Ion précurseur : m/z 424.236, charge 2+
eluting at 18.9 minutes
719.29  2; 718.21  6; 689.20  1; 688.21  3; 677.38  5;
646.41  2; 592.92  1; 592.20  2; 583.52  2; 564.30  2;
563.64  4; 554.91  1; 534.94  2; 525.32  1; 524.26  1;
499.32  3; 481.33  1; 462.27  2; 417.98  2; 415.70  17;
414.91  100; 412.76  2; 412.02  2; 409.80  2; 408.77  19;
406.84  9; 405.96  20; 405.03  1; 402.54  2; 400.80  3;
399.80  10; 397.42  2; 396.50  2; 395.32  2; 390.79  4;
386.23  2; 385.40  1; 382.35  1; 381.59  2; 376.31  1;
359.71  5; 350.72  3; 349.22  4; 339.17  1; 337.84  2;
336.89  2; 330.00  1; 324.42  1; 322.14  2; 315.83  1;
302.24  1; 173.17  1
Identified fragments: 349.22 [y_3+ +SSR], 677.38 [y_6+ +NTL], 499.32 [b_5+], 414.91 [prec-H2O++]
Candidate: GINTLSSR - 98%
Mods: none | Theoretical neutral mass: 846.4559 Da | Intensity explained: 41% | Neutral mass: 846.457 Da

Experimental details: The sample was sourced from Haloferax volcanii. The sample: strain: H66; genotype: wild type; material: cells; extract: cytosolic fraction; medium: Hv-Ca medium with uracil; time: exponential phase (OD650 0.6-0.74). Proteolytic enzyme: trypsin. The mass spectrometer used was LTQ Orbitrap Velos, with CID as the fragmentation method. The fragment scans are low resolution (about ±0.5 m/z).